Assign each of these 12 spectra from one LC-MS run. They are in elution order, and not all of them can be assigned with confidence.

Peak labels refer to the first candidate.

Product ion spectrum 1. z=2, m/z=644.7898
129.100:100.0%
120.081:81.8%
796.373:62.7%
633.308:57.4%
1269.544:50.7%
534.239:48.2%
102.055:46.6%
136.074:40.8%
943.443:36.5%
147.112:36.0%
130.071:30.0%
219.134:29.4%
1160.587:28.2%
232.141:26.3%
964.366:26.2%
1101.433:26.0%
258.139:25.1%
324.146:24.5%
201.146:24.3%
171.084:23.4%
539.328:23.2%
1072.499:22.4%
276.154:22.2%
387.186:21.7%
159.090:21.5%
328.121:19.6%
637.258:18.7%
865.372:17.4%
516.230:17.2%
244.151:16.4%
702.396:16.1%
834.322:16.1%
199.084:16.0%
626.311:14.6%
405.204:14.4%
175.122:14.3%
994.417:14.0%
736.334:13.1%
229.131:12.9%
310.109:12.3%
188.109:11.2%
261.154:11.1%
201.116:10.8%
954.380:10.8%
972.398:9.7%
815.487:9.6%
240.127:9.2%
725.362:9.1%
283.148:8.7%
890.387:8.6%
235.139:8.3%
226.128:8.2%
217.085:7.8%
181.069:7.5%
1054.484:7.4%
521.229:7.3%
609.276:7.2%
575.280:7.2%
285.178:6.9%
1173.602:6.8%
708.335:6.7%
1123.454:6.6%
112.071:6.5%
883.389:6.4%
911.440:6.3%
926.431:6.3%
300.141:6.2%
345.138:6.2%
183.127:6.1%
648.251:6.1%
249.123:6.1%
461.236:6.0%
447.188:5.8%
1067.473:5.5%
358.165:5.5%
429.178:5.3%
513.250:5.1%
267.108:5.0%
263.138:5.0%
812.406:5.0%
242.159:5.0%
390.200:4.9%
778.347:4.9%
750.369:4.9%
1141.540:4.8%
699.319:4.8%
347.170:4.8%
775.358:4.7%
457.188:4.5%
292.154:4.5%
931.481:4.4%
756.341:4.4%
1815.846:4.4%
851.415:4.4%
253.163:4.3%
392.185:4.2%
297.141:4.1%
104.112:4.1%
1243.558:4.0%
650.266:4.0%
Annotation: 147.11 y1; 276.15 y2; 405.20 y3; 534.24 y4; 633.31 y5; 796.37 y6; 943.44 y7; 1072.50 y8; 345.14 b3; 883.39 b7; 387.19 y3-H2O; 516.23 y4-H2O; 778.35 y6-H2O; 926.43 y7-NH3; 1054.48 y8-H2O; 637.26 b5-H2O; 736.33 b6-H2O; 865.37 b7-H2O; 994.42 b8-H2O; 1123.45 b9-H2O; 102.06 E immonium; 120.08 F immonium; 136.07 Y immonium
Putative IDs: {"QSEFYVEEEK isolated at M+1": "firm"}
Calculated mass: 1286.5667 Da

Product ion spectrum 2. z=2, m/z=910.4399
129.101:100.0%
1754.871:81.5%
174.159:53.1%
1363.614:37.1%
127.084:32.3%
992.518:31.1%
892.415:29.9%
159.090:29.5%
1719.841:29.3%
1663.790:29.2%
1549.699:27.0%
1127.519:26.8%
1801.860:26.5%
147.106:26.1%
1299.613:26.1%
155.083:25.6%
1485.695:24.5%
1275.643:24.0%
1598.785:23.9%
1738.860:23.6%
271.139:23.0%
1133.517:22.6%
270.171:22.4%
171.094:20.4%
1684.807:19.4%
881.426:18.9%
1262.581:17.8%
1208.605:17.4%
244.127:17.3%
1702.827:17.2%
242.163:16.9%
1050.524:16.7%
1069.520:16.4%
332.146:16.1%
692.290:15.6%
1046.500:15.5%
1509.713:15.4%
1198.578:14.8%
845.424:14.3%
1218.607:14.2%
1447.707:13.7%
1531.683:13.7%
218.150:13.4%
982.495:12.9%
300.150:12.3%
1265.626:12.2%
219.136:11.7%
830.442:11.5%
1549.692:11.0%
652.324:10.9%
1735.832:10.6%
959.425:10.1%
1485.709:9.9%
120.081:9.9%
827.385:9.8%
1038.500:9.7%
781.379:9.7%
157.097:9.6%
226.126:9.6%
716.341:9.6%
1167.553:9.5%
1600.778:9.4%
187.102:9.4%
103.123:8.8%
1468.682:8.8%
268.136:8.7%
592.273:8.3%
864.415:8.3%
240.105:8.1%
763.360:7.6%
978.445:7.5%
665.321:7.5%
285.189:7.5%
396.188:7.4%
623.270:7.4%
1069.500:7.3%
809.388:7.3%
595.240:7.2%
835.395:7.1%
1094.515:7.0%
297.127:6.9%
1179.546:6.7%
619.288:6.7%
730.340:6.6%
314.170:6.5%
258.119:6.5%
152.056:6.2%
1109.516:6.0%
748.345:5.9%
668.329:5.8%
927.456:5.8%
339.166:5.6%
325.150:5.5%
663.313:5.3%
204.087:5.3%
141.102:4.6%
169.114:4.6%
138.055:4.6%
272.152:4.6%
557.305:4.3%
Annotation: 218.15 y2; 652.32 y6; 781.38 y7; 1046.50 y9; 1133.52 y10; 1262.58 y11; 1363.61 y12; 1549.69 y13; 881.43 y15^2; 157.10 b2; 557.31 b5; 1038.50 b9; 1167.55 b10; 763.36 y7-H2O; 982.50 y9-CH4SO; 1069.52 y10-CH4SO; 623.27 y11-NH3^2; 1299.61 y12-CH4SO; 1485.70 y13-CH4SO; 1531.68 y13-H2O; 1598.79 y14-CH4SO; 668.33 b6-H2O; 892.42 b8-H2O; 619.29 b11-NH3^2; 129.10 a2; 159.09 W immonium
Putative IDs: {"GVIWTESHQESSM[Oxidation]LAK isolated at M+1": "firm"}
Calculated mass: 1817.8618 Da

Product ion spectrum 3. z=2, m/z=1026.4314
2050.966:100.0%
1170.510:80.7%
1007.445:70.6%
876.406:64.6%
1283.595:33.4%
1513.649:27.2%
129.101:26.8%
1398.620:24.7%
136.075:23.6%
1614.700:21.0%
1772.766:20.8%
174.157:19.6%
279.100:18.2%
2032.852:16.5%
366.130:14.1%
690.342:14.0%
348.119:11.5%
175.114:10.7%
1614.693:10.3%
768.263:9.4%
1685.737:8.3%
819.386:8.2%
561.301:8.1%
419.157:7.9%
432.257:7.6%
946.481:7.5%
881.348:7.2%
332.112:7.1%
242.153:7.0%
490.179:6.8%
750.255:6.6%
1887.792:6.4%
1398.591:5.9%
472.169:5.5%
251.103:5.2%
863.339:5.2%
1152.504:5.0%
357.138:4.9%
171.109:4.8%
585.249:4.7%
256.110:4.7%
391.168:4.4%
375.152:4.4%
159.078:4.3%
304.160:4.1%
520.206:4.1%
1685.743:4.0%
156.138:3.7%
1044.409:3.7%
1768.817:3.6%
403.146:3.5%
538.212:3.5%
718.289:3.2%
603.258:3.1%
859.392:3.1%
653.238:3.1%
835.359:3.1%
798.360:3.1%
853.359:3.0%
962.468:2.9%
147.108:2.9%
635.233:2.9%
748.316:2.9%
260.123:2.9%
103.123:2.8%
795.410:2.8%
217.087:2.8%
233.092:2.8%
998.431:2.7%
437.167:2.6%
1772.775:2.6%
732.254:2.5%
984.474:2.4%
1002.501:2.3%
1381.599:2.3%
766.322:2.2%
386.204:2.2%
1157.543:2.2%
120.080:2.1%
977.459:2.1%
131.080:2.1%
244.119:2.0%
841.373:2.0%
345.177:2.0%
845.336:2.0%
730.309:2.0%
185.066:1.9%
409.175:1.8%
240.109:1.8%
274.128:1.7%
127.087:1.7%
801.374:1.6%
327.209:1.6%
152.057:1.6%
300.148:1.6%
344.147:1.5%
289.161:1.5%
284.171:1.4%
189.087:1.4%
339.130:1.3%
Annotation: 304.16 y2; 432.26 y3; 561.30 y4; 690.34 y5; 819.39 y6; 876.41 y7; 1007.45 y8; 1170.51 y9; 1283.60 y10; 1398.62 y11; 1513.65 y12; 1614.69 y13; 1685.74 y14; 1772.77 y15; 1887.79 y16; 279.10 b2; 366.13 b3; 437.17 b4; 538.21 b5; 653.24 b6; 768.26 b7; 881.35 b8; 1044.41 b9; 801.37 y6-H2O; 1152.50 y9-H2O; 1381.60 y11-NH3; 748.32 y12-H2O^2; 348.12 b3-H2O; 419.16 b4-H2O; 520.21 b5-H2O; 635.23 b6-H2O; 750.26 b7-H2O; 863.34 b8-H2O; 251.10 a2; 409.18 a4; 853.36 a8; 131.08 internal SA-CO; 159.08 internal SA; 260.12 internal SAT; 332.11 internal TDD; 344.15 internal DDL; 375.15 internal DSAT; 403.15 internal ATDD; 136.08 Y immonium
Putative IDs: {"YDSATDDLYMGEEEKER isolated at M+1": "firm"}
Calculated mass: 2049.8473 Da

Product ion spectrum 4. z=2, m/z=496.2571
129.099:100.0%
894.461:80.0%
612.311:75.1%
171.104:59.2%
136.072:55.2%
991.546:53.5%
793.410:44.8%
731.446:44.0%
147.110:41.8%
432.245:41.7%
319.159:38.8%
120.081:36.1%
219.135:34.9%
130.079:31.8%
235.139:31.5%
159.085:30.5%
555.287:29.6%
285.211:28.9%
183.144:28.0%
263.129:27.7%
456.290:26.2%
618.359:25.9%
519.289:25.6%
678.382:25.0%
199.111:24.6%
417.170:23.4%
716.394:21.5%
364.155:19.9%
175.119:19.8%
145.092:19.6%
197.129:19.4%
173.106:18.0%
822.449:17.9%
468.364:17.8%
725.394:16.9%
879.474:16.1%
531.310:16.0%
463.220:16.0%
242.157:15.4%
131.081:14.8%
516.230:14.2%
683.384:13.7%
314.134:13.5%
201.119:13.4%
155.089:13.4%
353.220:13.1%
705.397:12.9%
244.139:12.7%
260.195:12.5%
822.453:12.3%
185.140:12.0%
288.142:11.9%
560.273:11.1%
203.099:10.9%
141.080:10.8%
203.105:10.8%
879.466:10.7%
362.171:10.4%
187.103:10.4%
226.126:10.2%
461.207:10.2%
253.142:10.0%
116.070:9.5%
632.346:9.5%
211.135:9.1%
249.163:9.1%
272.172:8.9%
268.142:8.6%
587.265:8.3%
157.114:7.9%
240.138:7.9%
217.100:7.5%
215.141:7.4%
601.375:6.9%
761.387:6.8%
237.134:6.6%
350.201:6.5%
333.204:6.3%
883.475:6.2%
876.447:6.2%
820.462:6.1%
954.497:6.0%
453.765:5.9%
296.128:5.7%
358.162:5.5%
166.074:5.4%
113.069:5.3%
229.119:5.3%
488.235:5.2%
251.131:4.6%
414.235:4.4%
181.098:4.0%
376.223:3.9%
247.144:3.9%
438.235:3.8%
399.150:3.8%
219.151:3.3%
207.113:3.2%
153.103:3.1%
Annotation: 147.11 y1; 319.16 y3; 432.25 y4; 531.31 y5; 678.38 y6; 793.41 y7; 894.46 y8; 199.11 b2; 314.13 b3; 461.21 b4; 560.27 b5; 414.24 y4-H2O; 876.45 y8-H2O; 181.10 b2-H2O; 296.13 b3-H2O; 362.17 internal DFV; 463.22 internal TDFV; 120.08 F immonium
Putative IDs: {"PTDFVIGDK": "firm"}
Calculated mass: 990.5022 Da
Termini: one end was not made by the enzyme

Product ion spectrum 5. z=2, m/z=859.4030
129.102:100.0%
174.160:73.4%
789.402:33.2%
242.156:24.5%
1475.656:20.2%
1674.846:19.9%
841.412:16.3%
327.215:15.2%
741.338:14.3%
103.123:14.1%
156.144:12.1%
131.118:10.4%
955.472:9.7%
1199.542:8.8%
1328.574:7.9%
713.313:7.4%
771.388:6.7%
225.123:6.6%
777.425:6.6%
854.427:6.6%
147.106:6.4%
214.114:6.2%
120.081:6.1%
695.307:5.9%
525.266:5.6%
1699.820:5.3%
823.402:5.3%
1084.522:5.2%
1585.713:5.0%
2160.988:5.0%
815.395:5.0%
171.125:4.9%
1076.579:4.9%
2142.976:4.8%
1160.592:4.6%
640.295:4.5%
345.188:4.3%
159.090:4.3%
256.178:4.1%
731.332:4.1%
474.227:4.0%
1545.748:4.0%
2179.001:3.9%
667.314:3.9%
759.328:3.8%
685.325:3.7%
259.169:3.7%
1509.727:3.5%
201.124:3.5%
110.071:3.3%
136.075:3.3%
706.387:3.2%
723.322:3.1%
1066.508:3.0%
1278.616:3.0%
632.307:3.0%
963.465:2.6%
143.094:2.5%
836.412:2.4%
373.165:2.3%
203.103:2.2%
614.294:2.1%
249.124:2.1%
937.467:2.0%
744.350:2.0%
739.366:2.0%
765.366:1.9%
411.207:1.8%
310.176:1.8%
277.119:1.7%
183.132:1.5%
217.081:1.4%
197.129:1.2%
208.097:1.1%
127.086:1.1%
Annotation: 310.18 y2; 525.27 y4; 640.30 y5; 741.34 y6; 854.43 y7; 955.47 y8; 1084.52 y9; 1199.54 y10; 1328.57 y11; 1475.66 y12; 129.10 y1-H2O; 723.32 y6-H2O; 836.41 y7-H2O; 937.47 y8-H2O; 1066.51 y9-H2O; 1585.71 y13-H2O; 225.12 b2-NH3; 120.08 F immonium; 136.08 Y immonium
Putative IDs: {"IQFEDETLTDNTYK isolated at M+1": "firm"}
Calculated mass: 1715.7890 Da

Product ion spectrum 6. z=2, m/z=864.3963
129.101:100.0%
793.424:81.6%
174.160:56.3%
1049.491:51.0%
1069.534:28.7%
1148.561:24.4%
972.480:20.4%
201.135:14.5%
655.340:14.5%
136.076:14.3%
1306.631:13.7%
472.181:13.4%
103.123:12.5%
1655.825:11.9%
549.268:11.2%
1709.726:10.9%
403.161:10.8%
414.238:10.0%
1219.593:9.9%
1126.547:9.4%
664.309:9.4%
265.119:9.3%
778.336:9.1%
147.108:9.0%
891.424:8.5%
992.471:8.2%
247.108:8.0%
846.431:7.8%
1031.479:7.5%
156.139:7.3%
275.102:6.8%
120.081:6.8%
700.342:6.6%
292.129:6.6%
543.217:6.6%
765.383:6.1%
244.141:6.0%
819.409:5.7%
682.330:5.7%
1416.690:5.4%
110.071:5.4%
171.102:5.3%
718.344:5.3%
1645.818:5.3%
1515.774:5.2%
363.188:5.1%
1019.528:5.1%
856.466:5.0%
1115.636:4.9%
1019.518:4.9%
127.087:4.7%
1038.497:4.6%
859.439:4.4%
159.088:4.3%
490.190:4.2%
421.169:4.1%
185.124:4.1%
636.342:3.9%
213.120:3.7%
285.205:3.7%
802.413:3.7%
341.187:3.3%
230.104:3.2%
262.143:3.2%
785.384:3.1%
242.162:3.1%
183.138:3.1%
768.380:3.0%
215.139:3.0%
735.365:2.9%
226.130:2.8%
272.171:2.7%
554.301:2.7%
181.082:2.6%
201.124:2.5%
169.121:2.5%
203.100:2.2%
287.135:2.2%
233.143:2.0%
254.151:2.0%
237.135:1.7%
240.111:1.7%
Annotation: 262.14 y2; 363.19 y3; 549.27 y4; 778.34 y6; 891.42 y7; 992.47 y8; 1049.49 y9; 1148.56 y10; 1219.59 y11; 1306.63 y12; 421.17 b3; 129.10 y1-H2O; 1031.48 y9-H2O; 1416.69 y13-H2O; 275.10 b2-H2O; 403.16 b3-H2O; 490.19 b4-H2O; 265.12 a2; 287.14 internal QSA; 136.08 Y immonium
Putative IDs: {"EYQSAVGTLNDWTDK isolated at M+1": "firm"}
Calculated mass: 1725.7846 Da

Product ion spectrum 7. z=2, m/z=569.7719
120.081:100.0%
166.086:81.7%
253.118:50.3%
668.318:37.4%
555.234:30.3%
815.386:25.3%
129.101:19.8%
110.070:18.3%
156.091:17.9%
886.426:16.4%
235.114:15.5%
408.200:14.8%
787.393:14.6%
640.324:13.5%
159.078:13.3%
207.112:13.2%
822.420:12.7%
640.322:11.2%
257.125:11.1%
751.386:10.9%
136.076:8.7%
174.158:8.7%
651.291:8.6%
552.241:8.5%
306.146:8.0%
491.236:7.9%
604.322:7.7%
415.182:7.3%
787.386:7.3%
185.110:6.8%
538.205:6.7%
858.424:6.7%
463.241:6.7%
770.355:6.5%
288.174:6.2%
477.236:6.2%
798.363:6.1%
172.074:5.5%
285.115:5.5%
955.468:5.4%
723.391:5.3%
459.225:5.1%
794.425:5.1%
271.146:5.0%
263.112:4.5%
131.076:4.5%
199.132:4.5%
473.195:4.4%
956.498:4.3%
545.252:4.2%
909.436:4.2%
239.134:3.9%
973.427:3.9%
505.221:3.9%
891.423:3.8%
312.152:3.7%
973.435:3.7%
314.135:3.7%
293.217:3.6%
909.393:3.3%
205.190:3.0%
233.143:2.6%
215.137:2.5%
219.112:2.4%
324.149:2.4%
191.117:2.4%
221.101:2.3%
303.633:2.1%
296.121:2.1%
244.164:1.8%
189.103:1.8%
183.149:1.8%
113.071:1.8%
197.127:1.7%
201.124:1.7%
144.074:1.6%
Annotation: 166.09 y1; 253.12 y2; 172.07 b2; 408.20 b4; 555.23 b5; 668.32 b6; 815.39 b7; 886.43 b8; 306.15 y3-H2O; 491.24 b5-CH4SO; 538.21 b5-NH3; 604.32 b6-CH4SO; 651.29 b6-NH3; 751.39 b7-CH4SO; 798.36 b7-NH3; 822.42 b8-CH4SO; 144.07 a2; 640.32 a6; 787.39 a7; 858.42 a8; 159.08 internal AS; 191.12 internal FA-CO; 219.11 internal FA; 545.25 internal HM[Oxidation]IF; 110.07 H immonium; 120.08 F immonium
Putative IDs: {"NGVHM[Oxidation]IFASF": "firm"}
Calculated mass: 1137.5277 Da
Termini: one end was not made by the enzyme

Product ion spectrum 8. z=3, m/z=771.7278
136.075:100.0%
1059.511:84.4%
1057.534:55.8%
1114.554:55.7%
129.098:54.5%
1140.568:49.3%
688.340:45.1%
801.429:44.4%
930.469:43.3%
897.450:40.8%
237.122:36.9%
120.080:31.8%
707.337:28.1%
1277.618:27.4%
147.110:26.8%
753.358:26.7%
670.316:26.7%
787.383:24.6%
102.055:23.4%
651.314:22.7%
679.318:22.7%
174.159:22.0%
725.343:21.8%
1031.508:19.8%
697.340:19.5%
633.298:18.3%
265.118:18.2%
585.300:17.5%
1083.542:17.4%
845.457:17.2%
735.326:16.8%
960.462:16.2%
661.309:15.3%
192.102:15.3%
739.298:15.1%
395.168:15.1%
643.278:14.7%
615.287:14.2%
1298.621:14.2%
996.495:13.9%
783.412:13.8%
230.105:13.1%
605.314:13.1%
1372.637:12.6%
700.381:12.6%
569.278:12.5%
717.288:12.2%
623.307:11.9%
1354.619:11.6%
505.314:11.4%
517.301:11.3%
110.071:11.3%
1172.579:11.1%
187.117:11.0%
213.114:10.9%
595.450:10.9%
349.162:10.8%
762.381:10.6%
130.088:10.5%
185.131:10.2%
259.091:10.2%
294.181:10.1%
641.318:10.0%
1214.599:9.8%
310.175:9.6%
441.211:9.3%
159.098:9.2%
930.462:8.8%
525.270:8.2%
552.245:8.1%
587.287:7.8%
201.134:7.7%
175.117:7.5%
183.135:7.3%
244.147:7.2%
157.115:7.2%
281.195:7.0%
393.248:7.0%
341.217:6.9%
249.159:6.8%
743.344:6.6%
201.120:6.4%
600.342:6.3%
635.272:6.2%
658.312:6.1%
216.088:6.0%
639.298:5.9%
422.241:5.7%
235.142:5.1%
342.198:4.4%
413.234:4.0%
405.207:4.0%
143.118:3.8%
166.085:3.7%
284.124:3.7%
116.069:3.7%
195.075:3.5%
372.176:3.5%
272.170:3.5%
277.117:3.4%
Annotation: 310.18 y2; 441.21 y3; 569.28 y4; 670.32 y5; 783.41 y6; 897.45 y7; 1083.54 y9; 1140.57 y10; 525.27 b5; 688.34 b6; 801.43 b7; 930.47 b8; 1059.51 b9; 1172.58 b10; 130.09 y1-NH3; 552.25 y4-NH3; 1298.62 b12-H2O; 1031.51 a9; 372.18 internal IEE; 102.06 E immonium; 136.08 Y immonium
Putative IDs: {"DGRPVYIEELGSVNLTQMYK isolated at M+1": "firm"}
Calculated mass: 2311.1518 Da

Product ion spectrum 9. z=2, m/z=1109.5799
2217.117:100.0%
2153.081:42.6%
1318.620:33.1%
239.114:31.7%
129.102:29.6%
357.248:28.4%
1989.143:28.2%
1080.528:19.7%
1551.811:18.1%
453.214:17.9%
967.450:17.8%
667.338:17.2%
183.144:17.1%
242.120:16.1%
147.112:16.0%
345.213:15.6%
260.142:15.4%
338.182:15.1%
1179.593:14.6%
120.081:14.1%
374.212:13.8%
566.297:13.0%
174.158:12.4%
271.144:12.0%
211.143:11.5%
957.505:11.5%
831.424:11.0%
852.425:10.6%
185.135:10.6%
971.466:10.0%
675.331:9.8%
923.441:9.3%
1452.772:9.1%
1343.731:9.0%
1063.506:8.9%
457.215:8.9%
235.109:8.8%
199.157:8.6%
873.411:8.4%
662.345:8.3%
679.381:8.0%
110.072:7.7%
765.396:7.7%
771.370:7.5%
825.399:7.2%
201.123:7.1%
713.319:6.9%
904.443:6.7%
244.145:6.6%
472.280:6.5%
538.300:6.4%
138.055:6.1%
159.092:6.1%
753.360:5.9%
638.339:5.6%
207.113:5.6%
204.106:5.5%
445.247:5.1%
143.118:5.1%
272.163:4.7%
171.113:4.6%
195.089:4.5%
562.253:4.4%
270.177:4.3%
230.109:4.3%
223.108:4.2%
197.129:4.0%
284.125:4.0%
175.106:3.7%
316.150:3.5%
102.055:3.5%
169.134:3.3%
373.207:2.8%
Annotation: 147.11 y1; 357.25 y3; 239.11 b2; 338.18 b3; 453.21 b4; 566.30 b5; 679.38 b6; 923.44 b8; 129.10 y1-H2O; 538.30 a5; 102.06 E immonium; 110.07 H immonium; 120.08 F immonium
Putative IDs: {"THVDILEDFSFENTIVPLK isolated at M+1": "good"}
Calculated mass: 2216.1365 Da

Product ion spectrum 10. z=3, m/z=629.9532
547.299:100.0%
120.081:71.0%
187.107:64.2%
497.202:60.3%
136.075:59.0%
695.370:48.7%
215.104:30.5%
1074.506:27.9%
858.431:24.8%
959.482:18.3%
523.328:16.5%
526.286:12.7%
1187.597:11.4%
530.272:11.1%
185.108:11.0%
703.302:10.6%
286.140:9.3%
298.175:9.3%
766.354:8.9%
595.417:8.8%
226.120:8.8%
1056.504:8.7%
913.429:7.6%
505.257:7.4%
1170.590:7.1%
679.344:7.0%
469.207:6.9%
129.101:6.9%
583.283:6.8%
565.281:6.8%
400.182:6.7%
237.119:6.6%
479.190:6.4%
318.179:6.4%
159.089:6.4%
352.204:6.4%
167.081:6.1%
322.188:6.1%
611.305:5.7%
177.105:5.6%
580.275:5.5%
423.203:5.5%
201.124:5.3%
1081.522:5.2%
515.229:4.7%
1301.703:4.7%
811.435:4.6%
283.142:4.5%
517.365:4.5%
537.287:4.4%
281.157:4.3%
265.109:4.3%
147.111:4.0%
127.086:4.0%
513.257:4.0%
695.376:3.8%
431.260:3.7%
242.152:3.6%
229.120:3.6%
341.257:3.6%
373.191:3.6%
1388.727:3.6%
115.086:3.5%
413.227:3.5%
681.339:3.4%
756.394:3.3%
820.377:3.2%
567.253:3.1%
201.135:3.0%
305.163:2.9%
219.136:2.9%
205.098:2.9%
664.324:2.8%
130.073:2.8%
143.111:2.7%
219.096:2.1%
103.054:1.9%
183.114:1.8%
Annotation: 322.19 y2; 226.12 y3^2; 580.28 y4; 766.35 y5; 913.43 y6; 1081.52 y8; 205.10 b2; 305.16 y2-NH3; 177.11 a2; 120.08 F immonium; 159.09 W immonium
Putative IDs: {"GFEDAVADPAFWEEFR isolated at M+2": "fair"}

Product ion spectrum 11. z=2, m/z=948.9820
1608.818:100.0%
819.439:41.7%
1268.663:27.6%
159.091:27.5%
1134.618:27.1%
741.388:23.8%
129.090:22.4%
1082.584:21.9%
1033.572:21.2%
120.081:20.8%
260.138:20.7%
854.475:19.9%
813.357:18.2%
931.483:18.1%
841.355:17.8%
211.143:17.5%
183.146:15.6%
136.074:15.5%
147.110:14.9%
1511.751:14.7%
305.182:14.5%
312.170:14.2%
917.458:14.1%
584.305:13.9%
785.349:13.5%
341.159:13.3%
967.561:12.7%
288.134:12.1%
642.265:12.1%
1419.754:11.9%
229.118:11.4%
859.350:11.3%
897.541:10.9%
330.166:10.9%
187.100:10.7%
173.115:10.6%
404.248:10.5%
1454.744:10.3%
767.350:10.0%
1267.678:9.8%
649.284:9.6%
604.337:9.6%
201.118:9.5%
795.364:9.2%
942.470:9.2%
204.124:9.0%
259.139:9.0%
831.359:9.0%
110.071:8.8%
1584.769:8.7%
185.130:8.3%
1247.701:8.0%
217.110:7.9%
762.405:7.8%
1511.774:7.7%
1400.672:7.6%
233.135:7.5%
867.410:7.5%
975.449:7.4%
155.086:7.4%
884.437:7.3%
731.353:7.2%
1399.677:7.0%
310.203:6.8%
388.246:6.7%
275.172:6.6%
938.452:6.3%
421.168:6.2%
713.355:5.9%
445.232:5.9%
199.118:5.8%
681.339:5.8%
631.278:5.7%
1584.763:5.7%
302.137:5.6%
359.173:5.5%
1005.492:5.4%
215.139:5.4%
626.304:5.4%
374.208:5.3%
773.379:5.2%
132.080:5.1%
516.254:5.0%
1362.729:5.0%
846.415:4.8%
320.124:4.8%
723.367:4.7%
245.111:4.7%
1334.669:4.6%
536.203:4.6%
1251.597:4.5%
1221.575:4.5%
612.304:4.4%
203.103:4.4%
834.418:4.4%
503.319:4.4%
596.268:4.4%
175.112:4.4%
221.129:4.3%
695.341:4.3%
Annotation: 275.17 y3; 604.34 y6; 741.39 y7; 854.48 y8; 967.56 y9; 1082.58 y10; 1268.66 y11; 1454.74 y12; 1511.77 y13; 1608.82 y14; 288.13 b2; 260.14 a2; 330.17 internal SEL; 341.16 internal WPG; 642.27 internal PGWWD; 110.07 H immonium; 159.09 W immonium
Putative IDs: {"TWPGWWDILHSELGAK isolated at M+1": "firm"}
Calculated mass: 1894.9366 Da

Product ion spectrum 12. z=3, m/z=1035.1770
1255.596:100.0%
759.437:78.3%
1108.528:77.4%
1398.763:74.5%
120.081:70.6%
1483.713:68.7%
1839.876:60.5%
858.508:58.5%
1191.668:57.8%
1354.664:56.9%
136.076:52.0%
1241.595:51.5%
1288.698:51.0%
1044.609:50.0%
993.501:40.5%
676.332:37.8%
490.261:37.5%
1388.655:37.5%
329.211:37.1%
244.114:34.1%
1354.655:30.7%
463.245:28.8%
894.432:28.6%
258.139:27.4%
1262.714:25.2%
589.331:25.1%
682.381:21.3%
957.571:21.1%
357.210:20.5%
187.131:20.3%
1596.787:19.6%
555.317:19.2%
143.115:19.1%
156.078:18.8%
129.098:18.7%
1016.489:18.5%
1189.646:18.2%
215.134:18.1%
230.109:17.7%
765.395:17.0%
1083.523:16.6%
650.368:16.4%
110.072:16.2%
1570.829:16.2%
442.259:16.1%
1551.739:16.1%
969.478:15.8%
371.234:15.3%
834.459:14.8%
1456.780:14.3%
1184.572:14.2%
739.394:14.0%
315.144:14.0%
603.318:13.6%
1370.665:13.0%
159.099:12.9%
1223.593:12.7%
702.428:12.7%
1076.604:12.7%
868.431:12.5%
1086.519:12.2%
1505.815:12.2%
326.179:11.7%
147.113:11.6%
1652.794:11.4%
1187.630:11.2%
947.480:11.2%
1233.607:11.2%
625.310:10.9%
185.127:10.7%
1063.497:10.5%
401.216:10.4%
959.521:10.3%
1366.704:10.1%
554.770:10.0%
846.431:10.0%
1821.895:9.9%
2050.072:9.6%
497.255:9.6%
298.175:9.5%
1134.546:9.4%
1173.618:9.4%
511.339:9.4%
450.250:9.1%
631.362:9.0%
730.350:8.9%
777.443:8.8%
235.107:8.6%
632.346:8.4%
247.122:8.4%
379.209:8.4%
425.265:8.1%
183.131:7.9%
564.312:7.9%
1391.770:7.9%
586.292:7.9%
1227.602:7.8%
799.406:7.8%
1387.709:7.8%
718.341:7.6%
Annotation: 156.08 y1; 326.18 y3; 463.25 y4; 739.39 y6; 868.43 y7; 969.48 y8; 1083.52 y9; 1184.57 y10; 1241.60 y11; 1388.66 y12; 1551.74 y13; 1652.79 y14; 357.21 b4; 846.43 b8; 959.52 b9; 1187.63 b11; 1223.59 y11-H2O; 1370.67 y12-H2O; 110.07 H immonium; 120.08 F immonium; 136.08 Y immonium
Putative IDs: {"VSGILFDNIIDYTTYFGTNTEYIHGIH": "firm"}
Calculated mass: 3102.4975 Da
Termini: one end was not made by the enzyme

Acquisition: Cleavage enzyme: trypsin.